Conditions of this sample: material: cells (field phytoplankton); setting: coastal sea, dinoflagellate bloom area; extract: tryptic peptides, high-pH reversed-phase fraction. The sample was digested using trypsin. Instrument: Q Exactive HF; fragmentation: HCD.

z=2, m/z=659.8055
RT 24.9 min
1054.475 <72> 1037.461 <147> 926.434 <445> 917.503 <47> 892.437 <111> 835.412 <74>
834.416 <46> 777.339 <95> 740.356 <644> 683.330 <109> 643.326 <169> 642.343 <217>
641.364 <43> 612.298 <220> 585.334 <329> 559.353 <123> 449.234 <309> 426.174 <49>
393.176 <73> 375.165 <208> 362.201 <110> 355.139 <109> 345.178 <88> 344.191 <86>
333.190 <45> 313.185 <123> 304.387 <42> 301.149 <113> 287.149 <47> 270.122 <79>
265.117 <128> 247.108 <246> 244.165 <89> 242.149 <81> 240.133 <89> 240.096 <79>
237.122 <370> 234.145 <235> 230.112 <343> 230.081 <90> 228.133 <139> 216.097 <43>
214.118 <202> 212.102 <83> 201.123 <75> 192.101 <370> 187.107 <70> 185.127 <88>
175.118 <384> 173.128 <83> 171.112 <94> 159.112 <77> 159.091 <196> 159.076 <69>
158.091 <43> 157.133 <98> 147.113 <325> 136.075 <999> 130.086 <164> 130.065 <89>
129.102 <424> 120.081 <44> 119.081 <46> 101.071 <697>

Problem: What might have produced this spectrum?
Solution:
  YTQWGAYSQSK (0.99)

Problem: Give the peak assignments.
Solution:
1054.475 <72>[?] 1037.461 <147>[y9-NH3] 926.434 <445>[y8] 917.503 <47>[?] 892.437 <111>[?] 835.412 <74>[?]
834.416 <46>[?] 777.339 <95>[?] 740.356 <644>[y7] 683.330 <109>[y6] 643.326 <169>[?] 642.343 <217>[?]
641.364 <43>[?] 612.298 <220>[y5] 585.334 <329>[?] 559.353 <123>[?] 449.234 <309>[y4] 426.174 <49>[?]
393.176 <73>[b3] 375.165 <208>[b3-H2O] 362.201 <110>[y3] 355.139 <109>[?] 345.178 <88>[y3-NH3] 344.191 <86>[y3-H2O]
333.190 <45>[?] 313.185 <123>[?] 304.387 <42>[?] 301.149 <113>[?] 287.149 <47>[?] 270.122 <79>[?]
265.117 <128>[b2] 247.108 <246>[b2-H2O] 244.165 <89>[?] 242.149 <81>[?] 240.133 <89>[?] 240.096 <79>[?]
237.122 <370>[a2] 234.145 <235>[y2] 230.112 <343>[int. TQ] 230.081 <90>[?] 228.133 <139>[?] 216.097 <43>[int. SQ]
214.118 <202>[?] 212.102 <83>[int. TQ-H2O] 201.123 <75>[?] 192.101 <370>[?] 187.107 <70>[?] 185.127 <88>[?]
175.118 <384>[?] 173.128 <83>[?] 171.112 <94>[?] 159.112 <77>[?] 159.091 <196>[imm. W] 159.076 <69>[?]
158.091 <43>[?] 157.133 <98>[?] 147.113 <325>[y1] 136.075 <999>[imm. Y] 130.086 <164>[y1-NH3] 130.065 <89>[?]
129.102 <424>[y1-H2O] 120.081 <44>[?] 119.081 <46>[?] 101.071 <697>[imm. Q]